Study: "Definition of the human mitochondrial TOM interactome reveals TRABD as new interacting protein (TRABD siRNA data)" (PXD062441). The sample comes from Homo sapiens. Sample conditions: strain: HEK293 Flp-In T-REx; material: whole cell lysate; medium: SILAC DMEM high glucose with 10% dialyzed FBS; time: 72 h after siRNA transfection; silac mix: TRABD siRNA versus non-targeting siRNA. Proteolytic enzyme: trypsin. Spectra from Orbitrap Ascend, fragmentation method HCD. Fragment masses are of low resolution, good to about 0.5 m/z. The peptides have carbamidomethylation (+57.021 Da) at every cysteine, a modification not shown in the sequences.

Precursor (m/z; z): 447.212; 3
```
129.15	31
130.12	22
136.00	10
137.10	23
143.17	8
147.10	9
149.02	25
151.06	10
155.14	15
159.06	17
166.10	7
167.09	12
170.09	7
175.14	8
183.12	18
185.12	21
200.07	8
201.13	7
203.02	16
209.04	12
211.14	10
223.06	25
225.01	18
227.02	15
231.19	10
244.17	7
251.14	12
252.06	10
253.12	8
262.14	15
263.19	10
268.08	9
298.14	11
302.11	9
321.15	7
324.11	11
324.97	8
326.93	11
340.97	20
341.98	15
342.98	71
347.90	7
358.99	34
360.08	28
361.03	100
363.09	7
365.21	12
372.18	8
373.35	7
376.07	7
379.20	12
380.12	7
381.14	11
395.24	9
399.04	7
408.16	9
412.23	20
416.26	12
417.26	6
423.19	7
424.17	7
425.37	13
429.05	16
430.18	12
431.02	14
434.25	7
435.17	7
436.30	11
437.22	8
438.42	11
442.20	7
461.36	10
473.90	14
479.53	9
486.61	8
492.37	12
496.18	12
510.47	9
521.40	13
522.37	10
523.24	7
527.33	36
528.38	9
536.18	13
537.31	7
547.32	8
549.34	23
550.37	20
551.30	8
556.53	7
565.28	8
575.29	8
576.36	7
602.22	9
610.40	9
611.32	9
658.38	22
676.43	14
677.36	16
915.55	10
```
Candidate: TWHAWMDNIR[Label:13C(6)15N(4)]
Probability: 90%
Could also be: n/a
Calculated mass: 1338.6167 Da
Explained intensity: 12%
Protein match: Valine--tRNA ligase (VARS1, P26640)
Identified fragments:
Imm-W 159.06
y1 185.12
y2 298.14
y3 412.23
b4 496.18
y4 527.33
y4 isotope 528.38
y5 658.38
y7 915.55